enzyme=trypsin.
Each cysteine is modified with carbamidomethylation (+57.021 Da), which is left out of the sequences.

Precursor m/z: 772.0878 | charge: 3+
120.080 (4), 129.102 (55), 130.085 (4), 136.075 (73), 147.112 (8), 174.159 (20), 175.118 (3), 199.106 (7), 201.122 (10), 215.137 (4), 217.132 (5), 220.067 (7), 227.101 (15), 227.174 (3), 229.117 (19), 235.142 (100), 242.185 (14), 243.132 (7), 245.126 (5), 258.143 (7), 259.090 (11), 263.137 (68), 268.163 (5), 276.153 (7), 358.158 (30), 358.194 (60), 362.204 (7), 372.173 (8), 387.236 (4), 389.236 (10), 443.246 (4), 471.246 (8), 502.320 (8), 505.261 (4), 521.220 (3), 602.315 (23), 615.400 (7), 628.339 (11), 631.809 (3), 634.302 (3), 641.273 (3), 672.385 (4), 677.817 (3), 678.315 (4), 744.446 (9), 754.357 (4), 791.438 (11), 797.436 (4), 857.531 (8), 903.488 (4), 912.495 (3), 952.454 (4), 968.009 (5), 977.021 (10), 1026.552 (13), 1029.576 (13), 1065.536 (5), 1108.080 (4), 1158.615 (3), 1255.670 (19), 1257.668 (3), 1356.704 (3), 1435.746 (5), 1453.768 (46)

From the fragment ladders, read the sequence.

The precursor's neutral mass is 2313.242 Da, given m/z 772.0878 and charge 3+.

y series from the C-terminal end, starting value H2O + H+ (19.018):
y1 147.112: +128.094 = K
y2 276.153: +129.041 = perhaps E
y3 389.236: +113.083 = L/I
y4 502.320: +113.084 = L/I
y5 615.400: +113.080 = L/I
y6 744.446: +129.046 = E
y7 857.531: +113.085 = L/I
y9 1029.576: +172.045 = a gap consistent with D + G
y10 1158.615: +129.039 = E
y11 1255.670: +97.055 = P
y12 1356.704: +101.034 = T
y13 1453.768: +97.064 = P
From: last y ion; to: whole peptide (MH+); difference: 860.48 = a gap (residues unknown)

b ladder from the N-terminus, baseline proton = 1.007:
b2 263.137: +262.130 = a gap consistent with V + Y
b3 362.204: +99.067 = V

Between the cleavages of b 362.204 and y 1453.768, by the precursor mass: 499.28 = a gap (residues unknown)

What the steps support is [gap 262.130]V[gap 499.28]PTPE[gap 172.045]LELLL[gap 129.041]K; they leave the rest open. L = Leu or Ile.

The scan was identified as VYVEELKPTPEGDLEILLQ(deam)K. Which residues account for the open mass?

262.130 Da is VY, whose residues add up to 262.132.
499.28 Da is EELK, whose residues add up to 499.264.
172.045 Da is GD, whose residues add up to 172.048.
129.041 Da is Q(deam), whose residues add up to 129.043.
The peptide's calculated mass is 2313.236 Da.

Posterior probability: 0.99
Labelled peaks:
* 235.142 = a2
* 136.075 = imm. Y
* 263.137 = b2
* 129.102 = y1-H2O
* 1453.768 = y13
* 358.158 = internal-VEE
* 229.117 = internal-VE
* 1255.670 = y11
* 227.101 = internal-PE
* 242.185 = internal-LK
* 1029.576 = y9
* 1026.552 = y18(2+)
* 791.438 = y14(2+)
* 259.090 = internal-EE
* 628.339 = y11(2+)
* 201.122 = internal-VE-CO
* 977.021 = y17(2+)
* 389.236 = y3
* 744.446 = y6
* 502.320 = y4
* 857.531 = y7
* 471.246 = b8-NH3(2+)
* 147.112 = y1
* 372.173 = internal-EEL
* 199.106 = internal-PT
* 276.153 = y2
* 615.400 = y5
* 243.132 = internal-EL
* 362.204 = b3
* 258.143 = y2-H2O
* 245.126 = b2-H2O
* 1435.746 = y13-H2O
* 968.009 = y17-H2O(2+)
* 215.137 = internal-EL-CO
* 130.085 = y1-NH3
* 903.488 = y16-H2O(2+)
* 1108.080 = y19(2+)
* 1158.615 = y10
* 912.495 = y16(2+)
* 521.220 = internal-YVEE
* 227.174 = internal-IL
* 1356.704 = y12
* 641.273 = internal-PEGDLE